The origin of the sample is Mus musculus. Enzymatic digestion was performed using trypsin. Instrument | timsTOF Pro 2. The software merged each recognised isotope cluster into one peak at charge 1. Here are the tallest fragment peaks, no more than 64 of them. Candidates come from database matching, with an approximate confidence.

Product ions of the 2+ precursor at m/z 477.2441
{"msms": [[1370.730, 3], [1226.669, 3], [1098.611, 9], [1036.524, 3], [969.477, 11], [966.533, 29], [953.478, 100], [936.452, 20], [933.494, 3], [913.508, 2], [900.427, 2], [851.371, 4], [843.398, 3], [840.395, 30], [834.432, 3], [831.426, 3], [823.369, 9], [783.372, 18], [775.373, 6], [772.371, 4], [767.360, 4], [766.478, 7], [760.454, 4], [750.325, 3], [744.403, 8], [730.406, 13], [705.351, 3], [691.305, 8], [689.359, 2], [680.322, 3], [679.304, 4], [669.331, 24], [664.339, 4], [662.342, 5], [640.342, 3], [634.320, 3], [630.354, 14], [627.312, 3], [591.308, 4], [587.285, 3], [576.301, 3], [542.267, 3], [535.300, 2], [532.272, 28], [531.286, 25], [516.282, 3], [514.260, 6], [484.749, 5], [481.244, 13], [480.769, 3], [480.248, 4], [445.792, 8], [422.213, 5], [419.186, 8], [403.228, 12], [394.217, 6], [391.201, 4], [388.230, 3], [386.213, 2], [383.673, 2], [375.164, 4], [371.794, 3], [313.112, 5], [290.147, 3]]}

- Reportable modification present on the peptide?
  Negative.

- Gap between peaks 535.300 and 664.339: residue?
  That is a gap of 129.039, so it matches glutamate (E) (residue mass 129.043).

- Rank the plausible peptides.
  1. LGNHLEDR | 0.99

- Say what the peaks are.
  - 290.147: y2
- 419.186: y3
- 532.272: y4
- 669.331: y5
- 783.372: y6
- 840.395: y7
- 422.213: b4
- 535.300: b5
- 664.339: b6
- 514.260: y4-H2O
- 383.673: y6-NH3++
- 823.369: y7-NH3
- 394.217: a4
- 953.478: prec

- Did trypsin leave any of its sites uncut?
  There are none.